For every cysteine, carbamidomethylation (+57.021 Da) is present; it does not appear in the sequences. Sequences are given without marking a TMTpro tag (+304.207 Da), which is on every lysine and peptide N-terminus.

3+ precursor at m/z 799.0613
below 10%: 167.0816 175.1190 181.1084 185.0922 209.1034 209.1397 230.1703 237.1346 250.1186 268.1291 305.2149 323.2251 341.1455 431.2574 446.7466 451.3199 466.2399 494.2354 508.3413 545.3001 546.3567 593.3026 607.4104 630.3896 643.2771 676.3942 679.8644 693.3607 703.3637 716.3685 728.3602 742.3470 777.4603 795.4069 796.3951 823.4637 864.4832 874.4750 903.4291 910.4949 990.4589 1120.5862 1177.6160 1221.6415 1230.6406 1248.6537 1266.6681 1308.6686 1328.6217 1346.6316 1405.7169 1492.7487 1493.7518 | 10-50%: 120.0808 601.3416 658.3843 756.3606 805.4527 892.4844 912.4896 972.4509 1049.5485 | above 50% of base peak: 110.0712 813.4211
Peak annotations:
175.1190 y1 +R
601.3416 y6
716.3685 y7 +D
813.4211 y8 +P
912.4896 y9 +V
1049.5485 y10 +H
1120.5862 y11 +A
1221.6415 y12 +T
1308.6686 y13 +S
1405.7169 y14 +P
703.3637 y14^2
1492.7487 y15 +S
643.2771 b4
756.3606 b5 +L
903.4291 b6 +F
990.4589 b7 +S
1346.6316 b11
742.3470 b12^2 +H
795.4069 y8-H2O
796.3951 y8-NH3
431.2574 b2-H3PO4
545.3001 b4-H3PO4
658.3843 b5-H3PO4
805.4527 b6-H3PO4
892.4844 b7-H3PO4
972.4509 b7-H2O
1177.6160 b10-H3PO4
1248.6537 b11-H3PO4
1328.6217 b11-H2O
693.3607 b12-H3PO4^2
167.0816 SP-H2O internal
181.1084 AH-CO internal
185.0922 SP internal
209.1034 AH internal
209.1397 HV-CO internal
237.1346 HV internal
341.1455 PDGA internal
494.2354 PSTAH internal
593.3026 PSTAHV internal
110.0712 imm. H
120.0808 imm. F
305.2149 cleaved tag
1493.7518 y15 M+1
Putative peptide: GS[Phospho]GGLFSPSTAHVPDGALGQR
Est. probability: 0.99
Error: -1.4 ppm; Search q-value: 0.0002; Protein match: 182 kDa tankyrase-1-binding protein (TNKS1BP1, Q9C0C2); Position in protein: 1023-1043; Protein's organism: Homo sapiens; Observed mass: 2394.162 Da

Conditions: The sample was sourced from Homo sapiens. CSK lysis, reduction/alkylation, LysC/trypsin digestion, TMTpro 16plex labelling, pooling, high pH reversed-phase fractionation, Fe-NTA phosphopeptide enrichment; nanoLC on Aurora C18, 100 min gradient, Orbitrap Exploris 480 turboTMTpro, HCD. Recorded for this sample: strain: HEC-50B; material: cells; time: 12 days culture; extract: phosphopeptides (Fe-NTA enrichment); mixed conditions: wild type and MAPK14 knockout, 2D monolayer and 3D spheroid; fraction: 1. Peptides were produced with trypsin as the protease. Note that the data were acquired on Orbitrap Exploris 480 with HCD fragmentation.